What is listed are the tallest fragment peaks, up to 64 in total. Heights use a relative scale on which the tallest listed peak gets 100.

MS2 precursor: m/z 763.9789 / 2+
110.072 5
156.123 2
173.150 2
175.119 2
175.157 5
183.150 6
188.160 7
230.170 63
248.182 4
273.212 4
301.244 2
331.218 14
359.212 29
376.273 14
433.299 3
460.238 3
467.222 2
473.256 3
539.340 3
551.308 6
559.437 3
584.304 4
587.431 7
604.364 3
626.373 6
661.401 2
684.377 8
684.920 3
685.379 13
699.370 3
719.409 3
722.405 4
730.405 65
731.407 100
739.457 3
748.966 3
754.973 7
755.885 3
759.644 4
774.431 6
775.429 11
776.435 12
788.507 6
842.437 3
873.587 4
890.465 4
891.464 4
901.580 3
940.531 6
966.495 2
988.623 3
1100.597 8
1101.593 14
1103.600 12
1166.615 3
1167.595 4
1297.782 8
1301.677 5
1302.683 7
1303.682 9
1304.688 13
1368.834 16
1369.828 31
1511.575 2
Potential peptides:
1. [TMT6plex]-K[TMT6plex]SNISYK[TMT6plex] | 90%
Mass error: -0.3 ppm
Bond coverage: 5 of 6
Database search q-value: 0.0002
Source protein: FACT complex subunit (A0A8V0X2U7)
Observed mass: 1525.943 Da
Ions assigned:
- y1, 376.27
- y2, 539.34
- y3, 626.37
- y4, 739.46
- y6, 940.53
- b1, 587.43
- b3, 788.51
- b4, 901.58
- b5, 988.62
- a1, 559.44
- precursor-H2O++, 754.97
- tag ion, 230.17

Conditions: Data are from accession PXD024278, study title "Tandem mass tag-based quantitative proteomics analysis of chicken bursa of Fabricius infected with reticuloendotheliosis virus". Derived from Gallus gallus. Enzymatic digestion was performed using trypsin. Instrument: Q Exactive Plus; fragmentation: HCD.